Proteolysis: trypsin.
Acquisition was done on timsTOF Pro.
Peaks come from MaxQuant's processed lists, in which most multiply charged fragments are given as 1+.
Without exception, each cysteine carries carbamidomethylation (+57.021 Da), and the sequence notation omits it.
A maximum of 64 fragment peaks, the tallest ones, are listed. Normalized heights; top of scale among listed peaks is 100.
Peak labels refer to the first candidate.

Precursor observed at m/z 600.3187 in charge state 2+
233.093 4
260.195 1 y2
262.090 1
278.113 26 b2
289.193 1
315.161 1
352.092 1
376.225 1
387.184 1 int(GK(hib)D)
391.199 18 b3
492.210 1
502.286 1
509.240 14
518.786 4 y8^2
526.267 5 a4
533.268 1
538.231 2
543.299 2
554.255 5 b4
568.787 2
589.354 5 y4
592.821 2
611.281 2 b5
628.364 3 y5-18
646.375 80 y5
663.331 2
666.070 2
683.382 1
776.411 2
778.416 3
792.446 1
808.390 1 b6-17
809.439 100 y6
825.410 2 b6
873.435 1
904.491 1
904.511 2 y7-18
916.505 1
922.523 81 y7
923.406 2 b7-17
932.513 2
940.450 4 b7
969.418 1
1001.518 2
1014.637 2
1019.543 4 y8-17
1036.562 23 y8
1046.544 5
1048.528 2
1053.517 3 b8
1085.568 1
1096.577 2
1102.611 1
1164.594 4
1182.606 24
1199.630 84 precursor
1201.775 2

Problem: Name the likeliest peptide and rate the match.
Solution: YNLYGK(hib)DLK, strong

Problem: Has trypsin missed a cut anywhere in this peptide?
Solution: Count: 0.

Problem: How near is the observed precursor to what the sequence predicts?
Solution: By calculation the m/z is 600.3190, which means an error of -0.5 ppm.